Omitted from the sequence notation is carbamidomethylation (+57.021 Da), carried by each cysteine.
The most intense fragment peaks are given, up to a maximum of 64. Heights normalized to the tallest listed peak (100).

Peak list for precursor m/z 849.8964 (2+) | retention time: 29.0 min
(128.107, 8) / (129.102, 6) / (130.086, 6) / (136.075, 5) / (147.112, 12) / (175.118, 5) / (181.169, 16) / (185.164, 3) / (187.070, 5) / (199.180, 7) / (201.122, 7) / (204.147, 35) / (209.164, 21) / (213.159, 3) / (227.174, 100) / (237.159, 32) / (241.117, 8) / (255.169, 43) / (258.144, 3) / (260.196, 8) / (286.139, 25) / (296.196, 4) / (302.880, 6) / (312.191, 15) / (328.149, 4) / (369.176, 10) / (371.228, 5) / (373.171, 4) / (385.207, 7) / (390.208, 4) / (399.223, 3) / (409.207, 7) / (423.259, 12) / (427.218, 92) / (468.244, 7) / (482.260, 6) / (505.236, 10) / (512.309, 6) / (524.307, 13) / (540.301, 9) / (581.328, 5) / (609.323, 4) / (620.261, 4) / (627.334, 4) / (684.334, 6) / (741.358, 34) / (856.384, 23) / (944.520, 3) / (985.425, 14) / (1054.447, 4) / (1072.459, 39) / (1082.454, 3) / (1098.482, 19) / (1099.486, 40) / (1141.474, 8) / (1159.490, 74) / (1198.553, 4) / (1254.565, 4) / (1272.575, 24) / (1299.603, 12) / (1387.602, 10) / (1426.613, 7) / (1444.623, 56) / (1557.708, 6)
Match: (ac)-VLGDLSSEDGCTYLK
Est. probability: 60%
Alternative assignments: something unlisted, probability 40%
Labelled peaks: 129.102 is y1-H2O; 130.086 is y1-NH3; 136.075 is immonium Y; 147.112 is y1; 201.122 is internal-LS; 227.174 is a2; 237.159 is b2-H2O; 255.169 is b2; 260.196 is y2; 286.139 is internal-LGD; 312.191 is b3; 373.171 is internal-GDLS; 399.223 is a4; 409.207 is b4-H2O; 423.259 is y3; 427.218 is b4; 512.309 is a5; 524.307 is y4; 540.301 is b5; 609.323 is b6-H2O; 627.334 is b6; 684.334 is y5; 741.358 is y6; 856.384 is y7; 985.425 is y8; 1054.447 is y9-H2O; 1072.459 is y9; 1141.474 is y10-H2O; 1159.490 is y10; 1254.565 is y11-H2O; 1272.575 is y11; 1387.602 is y12; 1426.613 is y13-H2O; 1444.623 is y13; 1557.708 is y14

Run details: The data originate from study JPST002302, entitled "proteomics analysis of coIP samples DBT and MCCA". Sample source (organism): Mus musculus. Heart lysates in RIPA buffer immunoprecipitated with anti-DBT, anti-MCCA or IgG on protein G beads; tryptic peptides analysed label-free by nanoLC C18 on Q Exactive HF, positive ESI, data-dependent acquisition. The proteins had been digested by trypsin. Fragmentation was carried out by HCD.